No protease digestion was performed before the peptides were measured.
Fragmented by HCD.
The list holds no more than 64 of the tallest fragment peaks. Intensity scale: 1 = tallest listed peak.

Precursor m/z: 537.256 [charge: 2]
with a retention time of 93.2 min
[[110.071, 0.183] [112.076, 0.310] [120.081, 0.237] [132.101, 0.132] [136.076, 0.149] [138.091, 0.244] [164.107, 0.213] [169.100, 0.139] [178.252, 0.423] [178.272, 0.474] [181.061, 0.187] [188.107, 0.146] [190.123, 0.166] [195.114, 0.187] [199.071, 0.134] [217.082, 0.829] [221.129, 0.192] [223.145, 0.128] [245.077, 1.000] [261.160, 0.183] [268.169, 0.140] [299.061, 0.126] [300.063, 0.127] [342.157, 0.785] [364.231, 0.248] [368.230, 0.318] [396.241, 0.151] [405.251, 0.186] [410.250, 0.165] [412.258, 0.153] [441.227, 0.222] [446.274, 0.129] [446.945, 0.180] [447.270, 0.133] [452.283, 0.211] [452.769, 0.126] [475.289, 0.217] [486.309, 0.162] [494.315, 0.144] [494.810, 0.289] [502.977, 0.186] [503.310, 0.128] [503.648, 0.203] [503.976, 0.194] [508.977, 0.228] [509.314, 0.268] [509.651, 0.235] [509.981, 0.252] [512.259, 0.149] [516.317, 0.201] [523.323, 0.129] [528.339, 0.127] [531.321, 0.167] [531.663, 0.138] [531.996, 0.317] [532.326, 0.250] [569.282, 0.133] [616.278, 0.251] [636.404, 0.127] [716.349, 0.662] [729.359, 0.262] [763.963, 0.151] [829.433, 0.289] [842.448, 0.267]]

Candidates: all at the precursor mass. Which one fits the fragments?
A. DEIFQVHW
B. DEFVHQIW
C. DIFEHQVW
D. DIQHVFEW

Answer A: DEIFQVHW. Count the b and y ions that match: 6 for A, 2 for B, 1 for C and 0 for D.

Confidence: 99%
Fragment ions: H immonium (110.071) | F immonium (120.081) | a_2+ (217.082) | b_2+ (245.077) | y_2+ (342.157) | y_3+ (441.227) | internal-FQVH (512.259) | y_4+ (569.282) | y_5+ (716.349) | y_6+ (829.433)